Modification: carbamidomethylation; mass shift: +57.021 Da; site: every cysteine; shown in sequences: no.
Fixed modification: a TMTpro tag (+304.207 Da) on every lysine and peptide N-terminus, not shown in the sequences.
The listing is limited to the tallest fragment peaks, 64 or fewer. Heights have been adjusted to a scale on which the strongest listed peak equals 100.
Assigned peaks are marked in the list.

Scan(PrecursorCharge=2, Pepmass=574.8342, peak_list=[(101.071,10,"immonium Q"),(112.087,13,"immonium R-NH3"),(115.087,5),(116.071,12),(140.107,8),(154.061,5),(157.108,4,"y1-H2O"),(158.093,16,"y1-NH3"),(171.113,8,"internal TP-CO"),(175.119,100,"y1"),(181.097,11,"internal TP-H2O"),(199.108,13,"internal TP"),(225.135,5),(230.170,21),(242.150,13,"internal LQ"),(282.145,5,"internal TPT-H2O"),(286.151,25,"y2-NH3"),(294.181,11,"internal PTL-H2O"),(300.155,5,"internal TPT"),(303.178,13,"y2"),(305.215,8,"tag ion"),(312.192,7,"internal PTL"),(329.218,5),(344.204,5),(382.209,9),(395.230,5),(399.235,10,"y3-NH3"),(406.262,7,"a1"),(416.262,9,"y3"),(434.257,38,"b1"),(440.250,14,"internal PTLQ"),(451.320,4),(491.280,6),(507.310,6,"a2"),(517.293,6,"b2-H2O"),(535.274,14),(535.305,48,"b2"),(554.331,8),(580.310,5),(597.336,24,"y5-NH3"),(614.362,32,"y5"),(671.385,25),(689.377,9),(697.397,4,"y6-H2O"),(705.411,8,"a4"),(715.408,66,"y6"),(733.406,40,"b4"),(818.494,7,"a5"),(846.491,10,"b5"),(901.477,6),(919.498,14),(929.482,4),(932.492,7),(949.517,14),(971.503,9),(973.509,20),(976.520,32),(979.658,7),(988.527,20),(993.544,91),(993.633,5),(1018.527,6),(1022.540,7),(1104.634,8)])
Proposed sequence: ETPTLQR
Posterior probability: 0.98
Modifications: only the fixed ones
Chemical formula: C43[13C]7H86N12[15N]2O16
Monoisotopic mass: 1147.6522 Da
Explained intensity: 59%
Source protein: Patatin-like phospholipase domain-containing protein 6 (PNPLA6, Q8IY17)
Residues: 154-160
Protein's organism: Homo sapiens
Order not fixed by the main ion series: P3-T4

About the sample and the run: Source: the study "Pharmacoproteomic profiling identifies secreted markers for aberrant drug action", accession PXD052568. Species sampled: Homo sapiens. Sample details: strain: HepaRG. Peptides were produced with trypsin as the protease.